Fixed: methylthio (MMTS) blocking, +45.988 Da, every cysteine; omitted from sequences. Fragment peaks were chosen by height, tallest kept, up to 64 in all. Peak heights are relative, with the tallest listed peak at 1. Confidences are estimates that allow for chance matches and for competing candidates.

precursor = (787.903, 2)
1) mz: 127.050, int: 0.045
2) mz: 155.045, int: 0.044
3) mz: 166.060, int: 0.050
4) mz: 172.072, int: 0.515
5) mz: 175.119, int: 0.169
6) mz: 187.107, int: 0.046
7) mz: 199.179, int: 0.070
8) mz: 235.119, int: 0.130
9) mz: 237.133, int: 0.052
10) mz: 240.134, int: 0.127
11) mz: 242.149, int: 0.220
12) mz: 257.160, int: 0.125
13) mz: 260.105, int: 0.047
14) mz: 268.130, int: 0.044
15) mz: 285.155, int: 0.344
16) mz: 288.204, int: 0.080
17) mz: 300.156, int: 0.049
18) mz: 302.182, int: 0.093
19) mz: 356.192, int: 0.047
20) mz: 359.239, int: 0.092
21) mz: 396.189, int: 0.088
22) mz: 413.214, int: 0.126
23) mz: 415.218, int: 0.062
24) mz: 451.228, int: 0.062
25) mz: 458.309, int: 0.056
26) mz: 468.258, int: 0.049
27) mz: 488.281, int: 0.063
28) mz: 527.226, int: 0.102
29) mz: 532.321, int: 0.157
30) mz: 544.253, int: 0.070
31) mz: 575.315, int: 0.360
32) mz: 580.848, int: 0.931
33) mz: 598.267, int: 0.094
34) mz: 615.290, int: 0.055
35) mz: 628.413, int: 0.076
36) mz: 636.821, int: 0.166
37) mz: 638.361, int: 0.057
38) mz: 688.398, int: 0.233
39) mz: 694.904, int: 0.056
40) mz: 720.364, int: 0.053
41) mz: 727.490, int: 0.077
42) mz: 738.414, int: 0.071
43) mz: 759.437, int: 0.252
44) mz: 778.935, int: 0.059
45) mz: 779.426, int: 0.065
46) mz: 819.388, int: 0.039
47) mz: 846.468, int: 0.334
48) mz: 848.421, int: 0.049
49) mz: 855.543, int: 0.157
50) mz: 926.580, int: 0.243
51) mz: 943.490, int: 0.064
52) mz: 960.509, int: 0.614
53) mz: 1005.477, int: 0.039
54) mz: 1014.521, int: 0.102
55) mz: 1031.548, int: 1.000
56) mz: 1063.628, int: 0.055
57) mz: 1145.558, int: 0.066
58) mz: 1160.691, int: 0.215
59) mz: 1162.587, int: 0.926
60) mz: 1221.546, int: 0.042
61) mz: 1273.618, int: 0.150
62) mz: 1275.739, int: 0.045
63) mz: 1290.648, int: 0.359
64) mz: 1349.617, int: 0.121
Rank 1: GNIQMANSAISEALR
Assignment confidence: 99%
Other contenders: none found
Modifications: none
Monoisotopic mass: 1573.7882 Da
Matched intensity: 67%
Bond coverage: 13 of 14
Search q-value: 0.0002
Order not shown by the fragments: G1-N2
Peaks accounted for:
1) mz: 127.050, int: 0.045 <unknown>
2) mz: 155.045, int: 0.044 <b2-NH3+>
3) mz: 166.060, int: 0.050 <unknown>
4) mz: 172.072, int: 0.515 <b2+>
5) mz: 175.119, int: 0.169 <y1+>
6) mz: 187.107, int: 0.046 <unknown>
7) mz: 199.179, int: 0.070 <unknown>
8) mz: 235.119, int: 0.130 <unknown>
9) mz: 237.133, int: 0.052 <unknown>
10) mz: 240.134, int: 0.127 <unknown>
11) mz: 242.149, int: 0.220 <internal IQ>
12) mz: 257.160, int: 0.125 <a3+>
13) mz: 260.105, int: 0.047 <internal QM>
14) mz: 268.130, int: 0.044 <b3-NH3+>
15) mz: 285.155, int: 0.344 <b3+>
16) mz: 288.204, int: 0.080 <y2+>
17) mz: 300.156, int: 0.049 <unknown>
18) mz: 302.182, int: 0.093 <unknown>
19) mz: 356.192, int: 0.047 <internal NIQ>
20) mz: 359.239, int: 0.092 <y3+>
21) mz: 396.189, int: 0.088 <b4-NH3+>
22) mz: 413.214, int: 0.126 <b4+>
23) mz: 415.218, int: 0.062 <unknown>
24) mz: 451.228, int: 0.062 <unknown>
25) mz: 458.309, int: 0.056 <unknown>
26) mz: 468.258, int: 0.049 <unknown>
27) mz: 488.281, int: 0.063 <y4+>
28) mz: 527.226, int: 0.102 <b5-NH3+>
29) mz: 532.321, int: 0.157 <unknown>
30) mz: 544.253, int: 0.070 <b5+>
31) mz: 575.315, int: 0.360 <y5+>
32) mz: 580.848, int: 0.931 <unknown>
33) mz: 598.267, int: 0.094 <b6-NH3+>
34) mz: 615.290, int: 0.055 <b6+>
35) mz: 628.413, int: 0.076 <unknown>
36) mz: 636.821, int: 0.166 <y12-H2O++>
37) mz: 638.361, int: 0.057 <unknown>
38) mz: 688.398, int: 0.233 <y6+>
39) mz: 694.904, int: 0.056 <unknown>
40) mz: 720.364, int: 0.053 <unknown>
41) mz: 727.490, int: 0.077 <unknown>
42) mz: 738.414, int: 0.071 <unknown>
43) mz: 759.437, int: 0.252 <y7+>
44) mz: 778.935, int: 0.059 <unknown>
45) mz: 779.426, int: 0.065 <unknown>
46) mz: 819.388, int: 0.039 <unknown>
47) mz: 846.468, int: 0.334 <y8+>
48) mz: 848.421, int: 0.049 <unknown>
49) mz: 855.543, int: 0.157 <unknown>
50) mz: 926.580, int: 0.243 <unknown>
51) mz: 943.490, int: 0.064 <y9-NH3+>
52) mz: 960.509, int: 0.614 <y9+>
53) mz: 1005.477, int: 0.039 <unknown>
54) mz: 1014.521, int: 0.102 <y10-NH3+>
55) mz: 1031.548, int: 1.000 <y10+>
56) mz: 1063.628, int: 0.055 <unknown>
57) mz: 1145.558, int: 0.066 <y11-NH3+>
58) mz: 1160.691, int: 0.215 <unknown>
59) mz: 1162.587, int: 0.926 <y11+>
60) mz: 1221.546, int: 0.042 <unknown>
61) mz: 1273.618, int: 0.150 <y12-NH3+>
62) mz: 1275.739, int: 0.045 <unknown>
63) mz: 1290.648, int: 0.359 <y12+>
64) mz: 1349.617, int: 0.121 <unknown>
Probably co-isolated: VSLDPHAQVAVGILR [z=2] - b2+ 187.107, b4+ 415.218, y4+ 458.309, y6+ 628.413, b7+ 720.364, b8+ 848.421, y8+ 855.543, y9+ 926.580, y11+ 1160.691

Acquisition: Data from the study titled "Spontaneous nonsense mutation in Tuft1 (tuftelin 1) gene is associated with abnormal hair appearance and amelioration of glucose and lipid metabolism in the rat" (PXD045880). The sample comes from Rattus norvegicus. Sample conditions: strain: BXH6 recombinant inbred; material: liver; genotype: Tuft1 nonsense mutant. Proteins were subjected to digestion with trypsin. MS/MS on Orbitrap Exploris 480, fragmentation by HCD.